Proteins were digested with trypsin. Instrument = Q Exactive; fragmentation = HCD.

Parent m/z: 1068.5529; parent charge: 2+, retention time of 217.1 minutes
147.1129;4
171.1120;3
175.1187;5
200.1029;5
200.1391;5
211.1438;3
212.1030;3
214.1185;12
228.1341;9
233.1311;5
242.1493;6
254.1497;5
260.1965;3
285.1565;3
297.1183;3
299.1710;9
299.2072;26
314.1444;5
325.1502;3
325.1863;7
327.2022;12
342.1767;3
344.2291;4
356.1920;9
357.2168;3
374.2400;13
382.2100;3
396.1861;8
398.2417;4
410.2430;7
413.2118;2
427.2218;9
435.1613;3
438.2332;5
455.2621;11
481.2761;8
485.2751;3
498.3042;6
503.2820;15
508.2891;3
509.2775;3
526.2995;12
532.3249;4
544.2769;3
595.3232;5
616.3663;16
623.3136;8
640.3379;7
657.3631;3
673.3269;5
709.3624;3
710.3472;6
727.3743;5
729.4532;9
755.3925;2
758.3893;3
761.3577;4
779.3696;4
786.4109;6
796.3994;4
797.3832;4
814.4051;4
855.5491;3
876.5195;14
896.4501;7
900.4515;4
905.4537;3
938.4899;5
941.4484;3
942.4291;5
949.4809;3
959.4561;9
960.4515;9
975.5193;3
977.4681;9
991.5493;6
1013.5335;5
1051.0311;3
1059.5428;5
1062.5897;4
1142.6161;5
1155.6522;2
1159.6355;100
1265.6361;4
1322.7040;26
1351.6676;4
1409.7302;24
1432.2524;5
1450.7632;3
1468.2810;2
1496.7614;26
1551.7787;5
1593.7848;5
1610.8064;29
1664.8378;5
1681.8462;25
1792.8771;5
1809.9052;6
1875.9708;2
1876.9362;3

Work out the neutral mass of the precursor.
2135.091 Da, the result of (m/z minus 1.00728) times 2.

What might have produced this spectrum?
VGGIQANSSYPADFLLENLK
Estimated confidence: confident, 99%

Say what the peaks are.
1159.6355 -> y10 | 1610.8064 -> y14 | 299.2072 -> a4 | 1496.7614 -> y13 | 1322.7040 -> y11 | 1681.8462 -> y15 | 1409.7302 -> y12 | 616.3663 -> y5 | 503.2820 -> y4 | 876.5195 -> y7 | 374.2400 -> y3 | 327.2022 -> b4 | 214.1185 -> b3 | 526.2995 -> b6 | 455.2621 -> b5 | 960.4515 -> b10-NH3 | 356.1920 -> int(GGIQ) | 959.4561 -> b10-H2O | 977.4681 -> b10 | 729.4532 -> y6 | 299.1710 -> int(GIQ) | 228.1341 -> int(NL) | 623.3136 -> b7-NH3 | 640.3379 -> b7 | 896.4501 -> y16-H2O²⁺ | 710.3472 -> b8-NH3 | 498.3042 -> a6 | 991.5493 -> y8 | 786.4109 -> a9 | 1809.9052 -> y16 | 242.1493 -> int(IQ) | 727.3743 -> b8 | 200.1391 -> int(NL-CO) | 200.1029 -> int(QA) | 1059.5428 -> precursor-H2O²⁺ | 438.2332 -> b5-NH3 | 1593.7848 -> y14-NH3 | 1792.8771 -> y16-NH3 | 314.1444 -> int(QAN) | 1142.6161 -> y10-NH3 | 147.1129 -> y1 | 796.3994 -> b9-H2O | 1062.5897 -> y9 | 797.3832 -> b9-NH3 | 814.4051 -> b9 | 260.1965 -> y2 | 905.4537 -> y16²⁺ | 509.2775 -> b6-NH3 | 357.2168 -> y3-NH3 | 657.3631 -> int(PADFLL) | 544.2769 -> int(PADFL) | 171.1120 -> int(GI) | 485.2751 -> y4-H2O | 709.3624 -> b8-H2O | 508.2891 -> b6-H2O

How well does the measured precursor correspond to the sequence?
Theoretical m/z = 1068.5522, thus error = +0.6 ppm.

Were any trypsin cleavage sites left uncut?
The peptide contains none.

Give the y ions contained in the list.
y1, y2, y3, y4, y5, y6, y7, y8, y9, y10, y11, y12, y13, y14, y15 and y16.